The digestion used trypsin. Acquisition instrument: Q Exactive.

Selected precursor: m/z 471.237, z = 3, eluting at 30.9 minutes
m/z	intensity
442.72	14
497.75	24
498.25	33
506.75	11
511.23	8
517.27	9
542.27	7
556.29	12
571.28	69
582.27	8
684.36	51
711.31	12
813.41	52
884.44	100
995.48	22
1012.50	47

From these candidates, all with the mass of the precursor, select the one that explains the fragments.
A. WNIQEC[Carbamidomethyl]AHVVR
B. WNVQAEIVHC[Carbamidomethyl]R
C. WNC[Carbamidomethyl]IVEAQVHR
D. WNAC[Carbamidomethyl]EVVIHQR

Candidate B. Matched b and y ions per candidate: 2 for A, 8 for B, 1 for C and 1 for D.

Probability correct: 99%
Marked peaks: y7 (884.44); y4 (571.28); y6 (813.41); y5 (684.36); y8 (1012.50); y8-NH3²⁺ (498.25); y8-H2O²⁺ (497.75); y8-NH3 (995.48); y7²⁺ (442.72); b6-NH3 (711.31); y9²⁺ (556.29); y8²⁺ (506.75); b5-NH3 (582.27); b4-NH3 (511.23)